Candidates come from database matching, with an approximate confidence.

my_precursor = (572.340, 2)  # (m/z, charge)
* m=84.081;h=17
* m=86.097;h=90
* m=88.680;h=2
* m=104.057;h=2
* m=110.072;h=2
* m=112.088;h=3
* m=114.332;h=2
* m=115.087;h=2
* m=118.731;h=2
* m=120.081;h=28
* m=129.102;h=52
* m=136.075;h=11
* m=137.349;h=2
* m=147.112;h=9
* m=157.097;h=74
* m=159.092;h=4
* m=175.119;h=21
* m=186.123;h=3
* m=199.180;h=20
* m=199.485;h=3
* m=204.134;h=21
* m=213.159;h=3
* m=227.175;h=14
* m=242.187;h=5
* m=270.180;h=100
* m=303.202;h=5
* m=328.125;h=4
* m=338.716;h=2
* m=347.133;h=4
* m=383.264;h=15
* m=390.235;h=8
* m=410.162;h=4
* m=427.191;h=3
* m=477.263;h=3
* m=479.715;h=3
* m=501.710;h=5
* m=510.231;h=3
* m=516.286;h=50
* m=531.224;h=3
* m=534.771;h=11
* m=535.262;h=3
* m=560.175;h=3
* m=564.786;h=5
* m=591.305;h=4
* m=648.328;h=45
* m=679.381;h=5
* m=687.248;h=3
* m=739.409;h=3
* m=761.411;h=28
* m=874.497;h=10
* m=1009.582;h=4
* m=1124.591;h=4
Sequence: [Carbamyl]-LLLIGNSSVGK [uncertain]; [Carbamyl]-LLIIGNSSVGK [outside chance]; [Carbamyl]-ILIIGNSSVGK [outside chance]
Labelled peaks (first sequence):
m/z 84.08: Imm-K-NH3
m/z 86.10: Imm-L/I
m/z 129.10: a1+
m/z 147.11: y1+
m/z 157.10: b1+
m/z 186.12: y2-H2O+
m/z 199.18: LL-CO internal
m/z 204.13: y2+
m/z 227.18: LL internal
m/z 242.19: a2+
m/z 270.18: b2+
m/z 303.20: y3+
m/z 383.26: b3+
m/z 390.24: y4+
m/z 477.26: y5+
m/z 591.31: y6+
m/z 648.33: y7+
m/z 761.41: y8+
m/z 874.50: y9+

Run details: The sample under study is from Homo sapiens. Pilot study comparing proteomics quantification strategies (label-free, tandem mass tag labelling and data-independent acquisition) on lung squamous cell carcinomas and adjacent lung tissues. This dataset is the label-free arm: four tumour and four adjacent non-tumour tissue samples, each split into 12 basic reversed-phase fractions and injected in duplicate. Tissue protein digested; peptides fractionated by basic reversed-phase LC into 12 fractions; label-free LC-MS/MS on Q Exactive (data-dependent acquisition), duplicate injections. Sample conditions: material: lung tissue; clinical group: lung squamous cell carcinoma tumor; method: label-free LC-MS/MS, Q Exactive, basic reversed-phase fractionation; fraction: bRPLC fraction 10. Digestion of the proteins employed trypsin. Fragment ions were generated by HCD.